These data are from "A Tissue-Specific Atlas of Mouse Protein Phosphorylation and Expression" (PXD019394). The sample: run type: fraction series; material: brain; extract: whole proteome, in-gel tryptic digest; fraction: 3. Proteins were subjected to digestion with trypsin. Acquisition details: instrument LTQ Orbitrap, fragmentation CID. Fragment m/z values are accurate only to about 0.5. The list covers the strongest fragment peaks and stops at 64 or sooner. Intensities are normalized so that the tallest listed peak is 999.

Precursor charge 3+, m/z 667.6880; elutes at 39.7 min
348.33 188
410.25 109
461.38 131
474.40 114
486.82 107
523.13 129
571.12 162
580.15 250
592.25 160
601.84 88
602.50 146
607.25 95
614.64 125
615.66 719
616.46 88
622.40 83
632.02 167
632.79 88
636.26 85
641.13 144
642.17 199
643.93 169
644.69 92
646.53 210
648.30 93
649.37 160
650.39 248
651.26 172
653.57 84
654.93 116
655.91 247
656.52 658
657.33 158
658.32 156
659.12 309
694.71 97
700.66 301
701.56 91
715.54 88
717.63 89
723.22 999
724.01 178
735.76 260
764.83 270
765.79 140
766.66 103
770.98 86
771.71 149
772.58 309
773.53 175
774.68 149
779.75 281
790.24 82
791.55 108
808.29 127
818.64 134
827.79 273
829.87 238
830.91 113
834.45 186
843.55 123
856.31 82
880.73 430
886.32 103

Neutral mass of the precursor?
The value is 2000.042 Da, the product of (m/z − 1.00728) and 3.

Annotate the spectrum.
m/z 615.66: b11^2
m/z 880.73: y16^2
m/z 772.58: y7
m/z 700.66: b13^2
m/z 773.53: y7 iso1
m/z 643.93: b12^2
m/z 843.55: y8
m/z 474.40: y4
m/z 607.25: b5
m/z 715.54: y6

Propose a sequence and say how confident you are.
LKVEHHDLSVAGLQSPDR (0.99)

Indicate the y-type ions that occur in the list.
y4, y6, y7, y8 and y16.